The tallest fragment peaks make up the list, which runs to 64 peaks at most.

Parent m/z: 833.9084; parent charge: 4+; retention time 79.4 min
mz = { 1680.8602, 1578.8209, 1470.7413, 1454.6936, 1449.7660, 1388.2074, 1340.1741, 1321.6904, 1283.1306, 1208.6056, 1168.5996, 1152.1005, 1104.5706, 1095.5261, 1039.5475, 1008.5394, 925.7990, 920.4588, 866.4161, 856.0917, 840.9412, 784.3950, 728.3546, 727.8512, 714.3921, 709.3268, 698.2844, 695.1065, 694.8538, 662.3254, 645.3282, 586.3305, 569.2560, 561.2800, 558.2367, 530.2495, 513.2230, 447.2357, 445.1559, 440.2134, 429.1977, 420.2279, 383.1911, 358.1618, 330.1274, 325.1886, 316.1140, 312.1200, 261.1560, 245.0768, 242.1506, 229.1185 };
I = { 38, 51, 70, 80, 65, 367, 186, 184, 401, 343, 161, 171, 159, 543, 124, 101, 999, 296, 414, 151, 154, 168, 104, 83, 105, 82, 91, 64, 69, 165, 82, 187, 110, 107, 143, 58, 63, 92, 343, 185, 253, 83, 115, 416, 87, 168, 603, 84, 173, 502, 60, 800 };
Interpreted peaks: 925.7990 (y(23)(3+)), 229.1185 (b(2)), 316.1140 (int(DEA)), 1095.5261 (y(9)), 245.0768 (int(DE)), 358.1618 (b(3)), 866.4161 (y(7)), 1283.1306 (y(21)(2+)), 1388.2074 (y(23)(2+)), 445.1559 (int(DEAE)), 1208.6056 (y(10)), 429.1977 (b(4)), 440.2134 (int(PLND)), 1321.6904 (y(11)), 261.1560 (y(2)), 325.1886 (int(PLN)), 662.3254 (y(5)), 1168.5996 (y(19)(2+)), 558.2367 (b(5)), 1039.5475 (y(17)(2+)), 569.2560 (int(PLNDE)), 561.2800 (y(4)), 447.2357 (y(3)), 330.1274 (int(EAE)), 312.1200 (int(EAE-18)), 530.2495 (a(5)), 1578.8209 (y(13))
Likeliest peptide: IDEAEPLNDEELEEKEKLLTQGFTNWNK 99%
Modified residues: none | Molecular formula: C146H226N36O53 | Monoisotopic mass: 3331.6096 Da | Error: -1.5 ppm | Intensity explained: 74% | Bond coverage: 16 of 27 | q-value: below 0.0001 | Protein: SWI/SNF-related matrix-associated actin-dependent regulator of chromatin subfamily A member 5 (Smarca5, Q91ZW3) | Neutral mass: 3331.604 Da

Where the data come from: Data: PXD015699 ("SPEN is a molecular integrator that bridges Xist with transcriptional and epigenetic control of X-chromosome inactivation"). Organism(s): Mus musculus. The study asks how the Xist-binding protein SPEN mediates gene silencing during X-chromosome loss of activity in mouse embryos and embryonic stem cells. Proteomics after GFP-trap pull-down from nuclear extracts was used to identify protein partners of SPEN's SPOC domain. Conditions of this sample: material: nuclear extract; extract: GFP-trap immunoprecipitate. The protein sample was treated with trypsin for digestion. Instrument and fragmentation method: Q Exactive HF-X, HCD.